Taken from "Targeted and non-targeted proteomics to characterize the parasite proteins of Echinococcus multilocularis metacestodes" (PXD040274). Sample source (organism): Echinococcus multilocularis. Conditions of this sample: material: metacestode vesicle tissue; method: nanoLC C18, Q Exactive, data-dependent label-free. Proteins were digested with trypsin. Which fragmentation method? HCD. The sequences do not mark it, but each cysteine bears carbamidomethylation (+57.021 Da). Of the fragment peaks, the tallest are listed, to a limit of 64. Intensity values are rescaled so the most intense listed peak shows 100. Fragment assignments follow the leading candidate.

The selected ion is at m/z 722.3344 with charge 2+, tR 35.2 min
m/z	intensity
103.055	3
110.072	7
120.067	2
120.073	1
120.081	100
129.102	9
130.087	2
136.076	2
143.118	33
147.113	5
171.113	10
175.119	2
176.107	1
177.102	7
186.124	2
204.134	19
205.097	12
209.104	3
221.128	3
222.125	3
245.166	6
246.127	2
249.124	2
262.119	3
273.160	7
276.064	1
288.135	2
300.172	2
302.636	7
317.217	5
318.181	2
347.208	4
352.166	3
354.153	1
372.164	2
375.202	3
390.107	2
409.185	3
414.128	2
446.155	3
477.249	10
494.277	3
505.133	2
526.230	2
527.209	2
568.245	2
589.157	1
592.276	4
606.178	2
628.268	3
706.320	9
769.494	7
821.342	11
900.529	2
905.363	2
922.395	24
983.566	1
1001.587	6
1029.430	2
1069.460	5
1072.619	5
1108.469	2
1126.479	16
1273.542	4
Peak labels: 147.113 (y1 +K); 204.134 (y2 +G); 317.217 (y3 +I); 477.249 (y4 +C); 592.276 (y5 +D); 706.320 (y6 +N); 821.342 (y7 +D); 922.395 (y8 +T); 1069.460 (y9 +F); 1126.479 (y10 +G); 1273.542 (y11 +F); 171.113 (b2 +GI); 318.181 (b3 +F); 375.202 (b4 +G); 129.102 (y1-H2O); 130.087 (y1-NH3); 186.124 (y2-H2O); 905.363 (y8-NH3); 526.230 (y9-H2O^2); 1108.469 (y10-H2O); 628.268 (y11-H2O^2); 300.172 (b3-H2O); 143.118 (a2); 347.208 (a4); 177.102 (internal FG-CO); 205.097 (internal FG); 221.128 (internal FT-CO); 249.124 (internal FT); 276.064 (internal DC); 352.166 (internal FGF); 390.107 (internal NDC); 446.155 (internal TDND); 505.133 (internal DNDC); 120.081 (Imm-F)
Matches:
* GIFGFTDNDCIGK, 0.99
Modified residues: only the fixed ones | Chemical formula: C63H94N16O21S | Bonds covered: 11 of 12 | Taxon: Echinococcus multilocularis | Measured neutral mass: 1442.654 Da